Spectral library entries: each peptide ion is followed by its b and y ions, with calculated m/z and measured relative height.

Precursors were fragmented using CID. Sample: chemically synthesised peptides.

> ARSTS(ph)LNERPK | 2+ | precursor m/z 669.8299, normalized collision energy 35
228.146|16 [b2] 244.166|27 [y2] 315.178|7 [b3]
400.267|64 [y3] 416.225|14 [b4] 462.221|5 [y7 2+]
470.200|9 [b8 2+] 512.745|7 [y8 2+] 529.309|22 [y4]
548.251|100 [b9 2+] 556.261|5 [y9 2+] 583.224|4 [b5]
596.777|62 [b10 2+] 634.311|18 [y10 2+] 643.352|55 [y5]
696.308|7 [b6] 756.436|30 [y6] 810.351|20 [b7]
923.435|24 [y7] 939.393|58 [b8] 1024.482|4 [y8]
1095.494|47 [b9] 1111.514|7 [y9] 1192.547|1 [b10]

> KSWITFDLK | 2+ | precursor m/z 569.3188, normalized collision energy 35
216.134|2 [b2] 260.197|49 [y2] 261.650|5 [y4 2+]
375.224|2 [y3] 402.214|2 [b3] 439.724|4 [b7 2+]
496.266|3 [b8 2+] 505.271|2 [y8 2+] 515.298|5 [b4]
522.292|4 [y4] 616.345|2 [b5] 623.340|17 [y5]
736.424|12 [y6] 763.414|2 [b6] 878.441|100 [b7]
922.503|24 [y7] 991.525|14 [b8] 1009.535|56 [y8]

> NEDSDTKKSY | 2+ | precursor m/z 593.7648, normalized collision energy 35
244.093|42 [b2] 269.113|53 [y2] 313.679|21 [y5 2+]
359.120|37 [b3] 395.664|32 [b7 2+] 397.208|37 [y3]
446.152|16 [b4] 459.712|11 [b8 2+] 472.222|37 [y8 2+]
503.228|37 [b9 2+] 525.303|21 [y4] 536.743|26 [y9 2+]
561.179|53 [b5] 626.351|74 [y5] 662.226|68 [b6]
741.378|37 [y6] 828.410|32 [y7] 918.416|58 [b8]
943.437|100 [y8]

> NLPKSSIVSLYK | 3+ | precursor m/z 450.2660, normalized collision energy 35
155.592|1 [y2 2+] 228.134|12 [b2] 305.184|4 [y5 2+]
361.726|3 [y6 2+] 370.719|2 [b7 2+] 420.253|4 [b8 2+]
423.260|2 [y3] 510.292|9 [y4] 561.332|100 [y10 2+]
609.361|9 [y5] 617.874|1 [y11 2+] 627.346|2 [b6]
740.430|4 [b7]

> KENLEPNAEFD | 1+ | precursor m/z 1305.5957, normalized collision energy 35
481.193|1 [y4] 485.272|3 [b4] 614.314|48 [b5]
692.289|100 [y6] 711.367|3 [b6] 821.331|8 [y7]
825.410|12 [b7] 896.447|25 [b8] 934.415|3 [y8]
1025.490|72 [b9] 1048.458|7 [y9] 1172.558|100 [b10]
1177.501|6 [y10]

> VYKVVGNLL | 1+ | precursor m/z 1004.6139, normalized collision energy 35
391.234|5 [b3] 490.302|35 [b4] 515.319|9 [y5]
589.371|38 [b5] 614.387|10 [y6] 646.392|13 [b6]
742.482|20 [y7] 760.435|15 [b7] 873.519|100 [b8]
905.545|3 [y8]

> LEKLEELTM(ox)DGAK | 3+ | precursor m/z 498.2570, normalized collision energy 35
147.113|3 [y1] 186.118|4 [b3 2+] 195.603|2 [y4 2+]
218.150|1 [y2] 242.660|5 [b4 2+] 243.134|19 [b2]
269.121|3 [y5 2+] 275.171|8 [y3] 307.181|3 [b5 2+]
319.644|15 [y6 2+] 371.229|35 [b3] 376.186|16 [y7 2+]
390.198|12 [y4] 428.245|18 [b7 2+] 440.708|6 [y8 2+]
478.769|55 [b8 2+] 484.313|32 [b4] 505.229|2 [y9 2+]
537.234|24 [y5] 552.286|9 [b9 2+] 561.771|9 [y10 2+]
609.800|5 [b10 2+] 613.356|17 [b5] 625.818|72 [y11 2+]
638.281|100 [y6] 673.829|13 [b12 2+] 690.340|65 [y12 2+]
742.398|20 [b6] 751.365|11 [y7] 855.482|13 [b7]
880.408|4 [y8] 956.530|1 [b8]

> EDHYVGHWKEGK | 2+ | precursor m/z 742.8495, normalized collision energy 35
333.177|6 [y3] 351.148|16 [b6 2+] 382.136|6 [b3]
419.678|3 [b7 2+] 461.272|4 [y4] 470.754|1 [y8 2+]
512.717|2 [b8 2+] 545.199|8 [b4] 552.285|4 [y9 2+]
620.815|100 [y10 2+] 641.286|4 [b10 2+] 644.267|10 [b5]
647.351|10 [y5] 669.797|15 [b11 2+] 678.328|24 [y11 2+]
701.289|10 [b6] 784.410|6 [y6] 838.348|6 [b7]
841.432|24 [y7] 940.500|21 [y8] 1024.427|6 [b8]
1103.563|11 [y9] 1152.522|3 [b9] 1281.565|3 [b10]
1338.586|2 [b11]

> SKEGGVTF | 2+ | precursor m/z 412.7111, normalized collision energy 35
166.086|58 [y1] 216.134|26 [b2] 267.134|62 [y2]
330.172|8 [b7 2+] 345.177|6 [b3] 366.202|3 [y3]
402.198|6 [b4] 423.224|3 [y4] 459.220|3 [b5]
480.245|4 [y5] 558.288|63 [b6] 609.288|37 [y6]
659.336|100 [b7] 737.383|1 [y7]

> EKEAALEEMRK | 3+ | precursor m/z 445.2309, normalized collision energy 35
129.576|6 [b2 2+] 147.113|4 [y1] 217.631|8 [y3 2+]
258.145|2 [b2] 282.152|24 [y4 2+] 303.214|4 [y2]
346.673|15 [y5 2+] 386.198|2 [b7 2+] 387.187|2 [b3]
403.215|17 [y6 2+] 434.254|19 [y3] 438.734|4 [y7 2+]
474.253|34 [y8 2+] 516.239|3 [b9 2+] 529.262|2 [b5]
538.774|100 [y9 2+] 563.297|31 [y4] 594.290|17 [b10 2+]
602.821|4 [y10 2+] 642.346|2 [b6] 692.340|23 [y5]
771.388|1 [b7] 805.424|2 [y6]

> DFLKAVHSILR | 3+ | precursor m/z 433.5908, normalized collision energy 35
175.119|11 [y1] 201.147|6 [y3 2+] 263.103|35 [b2]
288.203|9 [y2] 313.193|20 [y5 2+] 362.727|5 [y6 2+]
376.187|8 [b3] 398.245|32 [y7 2+] 401.287|17 [y3]
406.227|50 [b7 2+] 449.743|8 [b8 2+] 462.293|67 [y8 2+]
488.319|89 [y4] 504.282|2 [b4] 506.285|2 [b9 2+]
518.835|100 [y9 2+] 562.827|3 [b10 2+] 575.319|5 [b5]
592.369|3 [y10 2+] 625.378|11 [y5] 674.387|17 [b6]
724.446|5 [y6] 795.484|12 [y7]

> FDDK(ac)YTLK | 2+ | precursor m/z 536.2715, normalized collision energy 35
260.197|12 [y2] 263.103|29 [b2] 361.245|26 [y3]
378.130|11 [b3] 405.224|7 [y6 2+] 462.737|5 [y7 2+]
524.308|36 [y4] 548.235|8 [b4] 694.413|22 [y5]
711.298|13 [b5] 809.440|100 [y6] 812.346|9 [b6]
924.467|34 [y7] 925.430|21 [b7]

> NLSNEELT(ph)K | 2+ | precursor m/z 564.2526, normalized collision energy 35
228.134|27 [b2] 315.166|3 [b3] 328.127|4 [y2]
407.173|2 [y6 2+] 429.209|59 [b4] 441.211|4 [y3]
450.689|6 [y7 2+] 507.231|36 [y8 2+] 558.252|4 [b5]
687.294|2 [b6] 699.296|4 [y5] 800.378|4 [b7]
813.339|13 [y6] 900.371|100 [y7] 981.392|2 [b8]
1013.455|1 [y8]